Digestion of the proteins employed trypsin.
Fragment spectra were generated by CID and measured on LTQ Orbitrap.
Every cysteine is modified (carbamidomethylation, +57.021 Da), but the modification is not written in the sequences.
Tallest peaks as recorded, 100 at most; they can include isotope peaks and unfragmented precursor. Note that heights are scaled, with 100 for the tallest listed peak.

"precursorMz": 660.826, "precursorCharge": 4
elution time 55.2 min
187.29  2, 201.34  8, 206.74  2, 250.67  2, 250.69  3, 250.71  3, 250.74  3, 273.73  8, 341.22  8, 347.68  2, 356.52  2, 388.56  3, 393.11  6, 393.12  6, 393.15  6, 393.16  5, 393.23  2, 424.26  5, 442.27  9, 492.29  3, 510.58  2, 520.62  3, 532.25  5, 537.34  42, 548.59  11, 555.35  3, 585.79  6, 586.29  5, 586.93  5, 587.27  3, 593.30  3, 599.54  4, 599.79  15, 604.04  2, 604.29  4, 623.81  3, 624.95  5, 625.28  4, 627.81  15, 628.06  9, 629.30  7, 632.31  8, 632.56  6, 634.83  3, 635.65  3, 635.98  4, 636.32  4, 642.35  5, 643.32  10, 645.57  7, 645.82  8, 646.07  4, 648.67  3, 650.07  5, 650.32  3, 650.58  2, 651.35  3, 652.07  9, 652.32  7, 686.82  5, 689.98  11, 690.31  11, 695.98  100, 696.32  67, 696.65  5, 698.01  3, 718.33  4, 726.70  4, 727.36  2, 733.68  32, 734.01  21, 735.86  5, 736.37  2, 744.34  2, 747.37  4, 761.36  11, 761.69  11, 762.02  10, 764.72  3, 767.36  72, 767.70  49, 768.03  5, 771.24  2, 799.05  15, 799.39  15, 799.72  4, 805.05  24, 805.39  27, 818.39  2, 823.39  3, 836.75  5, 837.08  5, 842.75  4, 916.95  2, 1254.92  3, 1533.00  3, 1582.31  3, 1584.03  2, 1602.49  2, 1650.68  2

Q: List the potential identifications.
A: {"(carb)-AILTLVNNDDRDSYNLHPGDAQR": 0.85}

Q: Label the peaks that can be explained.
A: 695.98 y18³⁺, 767.36 y20³⁺, 696.32 y18³⁺+i, 767.70 y20³⁺+i, 537.34 b5-H2O, 733.68 y19³⁺, 805.39 y21³⁺+i, 805.05 y21³⁺, 734.01 y19³⁺+i, 548.59 y14³⁺, 643.32 y6, 442.27 b4, 341.22 b3, 632.31 y22⁴⁺, 629.30 y11²⁺, 632.56 y22⁴⁺+i, 585.79 y10²⁺, 424.26 b4-H2O, 586.93 y15³⁺, 735.86 b13²⁺, 686.82 y12²⁺, 768.03 y20³⁺+2i, 624.95 y16³⁺, 586.29 y10²⁺+i, 696.65 y18³⁺+2i, 604.29 y21⁴⁺+i, 625.28 y16³⁺+i, 842.75 y22³⁺, 555.35 b5, 634.83 b11²⁺, 587.27 y15³⁺+i, 736.37 b13²⁺+i, 604.04 y21⁴⁺